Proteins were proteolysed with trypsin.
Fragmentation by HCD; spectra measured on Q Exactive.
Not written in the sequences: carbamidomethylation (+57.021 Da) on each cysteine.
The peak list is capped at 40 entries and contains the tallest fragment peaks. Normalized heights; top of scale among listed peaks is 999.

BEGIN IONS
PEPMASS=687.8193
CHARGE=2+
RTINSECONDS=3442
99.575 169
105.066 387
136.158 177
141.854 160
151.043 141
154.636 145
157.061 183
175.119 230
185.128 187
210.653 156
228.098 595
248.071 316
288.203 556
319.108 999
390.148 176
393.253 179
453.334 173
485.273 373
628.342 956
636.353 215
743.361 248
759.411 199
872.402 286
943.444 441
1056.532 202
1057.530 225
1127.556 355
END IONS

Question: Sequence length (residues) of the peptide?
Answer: Its length is 12 residues.

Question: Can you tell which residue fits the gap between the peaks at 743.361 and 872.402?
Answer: Subtraction gives 129.041, which matches the residue mass of glutamate (E) (129.043).

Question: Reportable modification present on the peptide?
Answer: No, there is none to report.

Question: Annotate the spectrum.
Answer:
y1 +R: 175.12
y2 +L: 288.20
y5 +PQD: 628.34
y6 +D: 743.36
y7 +E: 872.40
y8 +A: 943.44
y9 +L: 1056.53
y10 +A: 1127.56
b2 +SC: 248.07
b3 +A: 319.11
internal AL: 185.13
y9 13C: 1057.53

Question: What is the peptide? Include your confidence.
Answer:
1. SCALAEDPQDLR, almost certain, 99%

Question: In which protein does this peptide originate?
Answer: Cell division cycle and apoptosis regulator protein 1 (Ccar1, Q8CH18), residues 461 to 472.

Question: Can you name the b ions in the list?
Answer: b2 and b3.

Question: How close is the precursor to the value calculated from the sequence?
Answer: Error in ppm: -0.4 (calculated m/z 687.8195).